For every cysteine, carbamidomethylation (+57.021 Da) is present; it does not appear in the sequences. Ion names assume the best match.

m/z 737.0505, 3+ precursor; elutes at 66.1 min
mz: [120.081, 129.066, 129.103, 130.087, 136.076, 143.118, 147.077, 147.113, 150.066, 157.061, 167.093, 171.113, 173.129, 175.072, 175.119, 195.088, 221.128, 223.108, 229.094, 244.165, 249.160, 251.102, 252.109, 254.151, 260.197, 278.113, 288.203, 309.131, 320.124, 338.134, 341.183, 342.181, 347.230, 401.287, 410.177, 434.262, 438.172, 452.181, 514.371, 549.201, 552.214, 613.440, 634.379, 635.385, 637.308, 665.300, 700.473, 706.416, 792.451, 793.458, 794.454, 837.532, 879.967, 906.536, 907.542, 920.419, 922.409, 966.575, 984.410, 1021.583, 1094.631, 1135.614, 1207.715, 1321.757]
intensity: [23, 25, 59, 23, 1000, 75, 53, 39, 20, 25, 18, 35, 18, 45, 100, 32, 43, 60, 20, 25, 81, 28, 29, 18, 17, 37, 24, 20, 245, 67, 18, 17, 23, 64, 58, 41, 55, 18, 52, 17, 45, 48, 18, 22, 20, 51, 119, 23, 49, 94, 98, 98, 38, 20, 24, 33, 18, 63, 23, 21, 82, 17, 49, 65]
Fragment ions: 136.076 -> immonium Y, 143.118 -> internal-IG-CO, 147.077 -> a_2, 157.061 -> b_2-H2O, 167.093 -> internal-GH-CO, 171.113 -> internal-IG, 175.072 -> b_2, 175.119 -> y_1, 195.088 -> internal-GH, 223.108 -> internal-SY-CO, 251.102 -> internal-SY, 252.109 -> internal-HN, 288.203 -> y_2, 309.131 -> internal-GHN, 320.124 -> b_3-H2O, 338.134 -> b_3, 401.287 -> y_3, 438.172 -> internal-EGHN, 514.371 -> y_4, 613.440 -> y_5, 700.473 -> y_6, 837.532 -> y_7, 879.967 -> y_16 2+, 966.575 -> y_8, 984.410 -> b_10-H2O, 1094.631 -> y_9, 1207.715 -> y_10, 1321.757 -> y_11
Top hit: SSYIGGEGHNLQEHSVILIR - 99%
Cleavages seen: 14 of 19
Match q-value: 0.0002
Source protein: Small ribosomal subunit protein uS12 (rpsL, B4EYV9)
Protein positions: 64-83
Neutral mass: 2208.130 Da
Order not shown by the fragments: G5-H9

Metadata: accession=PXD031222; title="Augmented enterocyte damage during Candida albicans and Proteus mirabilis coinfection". The study covers Candida albicans and Proteus mirabilis HI4320. Conditions of this sample: strain: HI4320; medium: KBM cell culture medium; treatment: none (unconditioned medium); time: 5 h. Digest: trypsin. The experiment used Q Exactive HF as its mass spectrometer.